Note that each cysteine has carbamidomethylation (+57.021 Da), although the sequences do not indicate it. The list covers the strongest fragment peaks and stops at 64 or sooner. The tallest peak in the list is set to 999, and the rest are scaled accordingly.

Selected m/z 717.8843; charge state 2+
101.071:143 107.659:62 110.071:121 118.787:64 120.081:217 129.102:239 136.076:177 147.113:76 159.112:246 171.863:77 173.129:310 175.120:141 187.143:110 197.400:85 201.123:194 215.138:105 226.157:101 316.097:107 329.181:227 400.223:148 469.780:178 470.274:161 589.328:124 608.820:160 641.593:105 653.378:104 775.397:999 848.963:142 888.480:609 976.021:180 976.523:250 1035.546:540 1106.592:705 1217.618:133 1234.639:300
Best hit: SIQAFLGEETLAR
Reliability: confident, 99%
Modifications: none
Molecular formula: C63H103N17O21
Calculated mass: 1433.7514 Da
Error: +1.8 ppm
Explained intensity: 68%
Source protein: Bromodomain-containing protein (TGME49_306460, S8EVL0)
Position in protein: 501-513
Species: Toxoplasma gondii
Neutral mass: 1433.754 Da
Stretches of unproven order: S1-I2, G7-E8, E9-A12
Interpreted peaks:
| m/z | ion |
|---|---|
| 775.397 | y_7+ |
| 1106.592 | y_10+ |
| 888.480 | y_8+ |
| 1035.546 | y_9+ |
| 173.129 | a_2+ |
| 1234.639 | y_11+ |
| 329.181 | b_3+ |
| 120.081 | imm. F |
| 201.123 | b_2+ |
| 608.820 | y_11-H2O++ |
| 400.223 | b_4+ |
| 101.071 | imm. Q |
| 175.120 | y_1+ |
| 1217.618 | y_11-NH3+ |
| 589.328 | y_5+ |
| 187.143 | internal-TL-CO |
| 215.138 | internal-TL |

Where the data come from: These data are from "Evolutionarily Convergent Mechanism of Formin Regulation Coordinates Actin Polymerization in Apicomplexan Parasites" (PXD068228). The sample was sourced from Toxoplasma gondii ME49. Proteolytic enzyme: trypsin. The instrument in this experiment was Orbitrap Eclipse.